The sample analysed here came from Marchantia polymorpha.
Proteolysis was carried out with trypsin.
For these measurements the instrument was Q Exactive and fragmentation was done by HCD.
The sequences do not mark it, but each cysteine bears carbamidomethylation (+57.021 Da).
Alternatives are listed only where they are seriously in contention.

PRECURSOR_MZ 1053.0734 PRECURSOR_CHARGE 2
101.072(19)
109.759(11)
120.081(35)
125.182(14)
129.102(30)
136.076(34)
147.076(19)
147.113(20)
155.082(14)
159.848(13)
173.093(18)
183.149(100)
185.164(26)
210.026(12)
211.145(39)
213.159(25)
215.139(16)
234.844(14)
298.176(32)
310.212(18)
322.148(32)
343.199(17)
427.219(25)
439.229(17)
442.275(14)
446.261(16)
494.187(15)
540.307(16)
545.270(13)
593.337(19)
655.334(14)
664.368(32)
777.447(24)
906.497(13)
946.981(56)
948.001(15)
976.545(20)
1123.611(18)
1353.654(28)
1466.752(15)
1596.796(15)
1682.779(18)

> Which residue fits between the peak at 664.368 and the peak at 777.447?
Gap of 113.079 observed, consistent with residue mass 113.084 for leucine or isoleucine (L/I).

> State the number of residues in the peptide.
19 residues long.

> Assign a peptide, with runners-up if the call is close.
* LVPISELDDFAQLAFEGIK: highly likely, 90%

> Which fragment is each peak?
y17++ at 946.981, imm F at 120.081, int PIS at 298.176, y6 at 664.368, y1-H2O at 129.102, y12 at 1353.654, a2 at 185.164, b2 at 213.159, int PISE at 427.219, y7 at 777.447, y9 at 976.545, y1 at 147.113, imm Q at 101.072, y10 at 1123.611, b3 at 310.212, y4 at 446.261, y13 at 1466.752

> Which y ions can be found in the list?
y1, y4, y6, y7, y9, y10, y12, y13 and y17.

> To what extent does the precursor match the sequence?
The m/z should be 1053.0619 in theory, so the error is +10.9 ppm.